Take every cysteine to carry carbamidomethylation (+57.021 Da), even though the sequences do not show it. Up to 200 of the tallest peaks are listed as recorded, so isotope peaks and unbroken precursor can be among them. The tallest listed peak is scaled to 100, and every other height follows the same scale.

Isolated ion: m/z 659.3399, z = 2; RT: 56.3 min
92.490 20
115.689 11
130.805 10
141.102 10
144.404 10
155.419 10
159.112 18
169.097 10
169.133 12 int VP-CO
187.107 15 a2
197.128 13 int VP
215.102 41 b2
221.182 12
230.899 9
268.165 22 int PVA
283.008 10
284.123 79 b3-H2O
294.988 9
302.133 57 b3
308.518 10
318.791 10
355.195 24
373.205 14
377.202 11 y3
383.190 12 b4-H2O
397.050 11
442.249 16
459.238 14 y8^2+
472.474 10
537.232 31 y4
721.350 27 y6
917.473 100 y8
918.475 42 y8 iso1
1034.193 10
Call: VDSVPVAICTEK
ID confidence: secure
PTMs: only the fixed ones | Calculated mass: 1316.6646 Da | Share of listed intensity explained: 66% | Bond coverage: 6 of 11 | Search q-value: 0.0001 | From protein: Endoplasmic reticulum resident protein 27 (erp27, A0A671YHN1)

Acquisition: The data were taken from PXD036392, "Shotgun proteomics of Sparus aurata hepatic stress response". The analysed material came from Sparus aurata. Digestion was done with trypsin. Note that the instrument was Q Exactive.